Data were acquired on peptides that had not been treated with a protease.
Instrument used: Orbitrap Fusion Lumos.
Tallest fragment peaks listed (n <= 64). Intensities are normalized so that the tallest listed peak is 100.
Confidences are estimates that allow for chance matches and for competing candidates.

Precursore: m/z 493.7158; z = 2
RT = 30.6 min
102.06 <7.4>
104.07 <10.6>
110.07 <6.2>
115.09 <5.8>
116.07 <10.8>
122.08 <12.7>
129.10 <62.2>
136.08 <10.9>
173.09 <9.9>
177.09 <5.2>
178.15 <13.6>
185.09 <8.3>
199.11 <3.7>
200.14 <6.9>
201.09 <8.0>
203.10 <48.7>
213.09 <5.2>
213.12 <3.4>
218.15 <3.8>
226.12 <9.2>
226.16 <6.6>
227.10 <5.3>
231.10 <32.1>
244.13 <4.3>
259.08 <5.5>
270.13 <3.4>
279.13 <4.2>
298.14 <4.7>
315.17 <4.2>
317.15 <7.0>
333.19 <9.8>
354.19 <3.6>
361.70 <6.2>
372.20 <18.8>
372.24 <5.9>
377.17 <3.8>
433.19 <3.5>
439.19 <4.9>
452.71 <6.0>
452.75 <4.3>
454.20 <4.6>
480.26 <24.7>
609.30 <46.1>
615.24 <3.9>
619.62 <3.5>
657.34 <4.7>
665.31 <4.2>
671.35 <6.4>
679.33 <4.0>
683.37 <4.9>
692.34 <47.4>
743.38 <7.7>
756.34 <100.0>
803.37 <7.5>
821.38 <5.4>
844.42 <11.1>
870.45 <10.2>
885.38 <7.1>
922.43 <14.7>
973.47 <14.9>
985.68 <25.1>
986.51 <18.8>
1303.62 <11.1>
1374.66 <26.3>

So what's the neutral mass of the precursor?
Take the m/z, subtract 1.00728, multiply what remains by 2, and you get 985.417 Da.

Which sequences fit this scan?
TEM(ox)EFRSA
Match probability: 0.99

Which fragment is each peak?
102.06	Imm-E
177.09	y2
203.10	a2
213.09	b2-H2O
231.10	b2
333.19	y3
480.26	y4
609.30	y5
692.34	y6-CH4SO
756.34	y6
821.38	y7-CH4SO
885.38	y7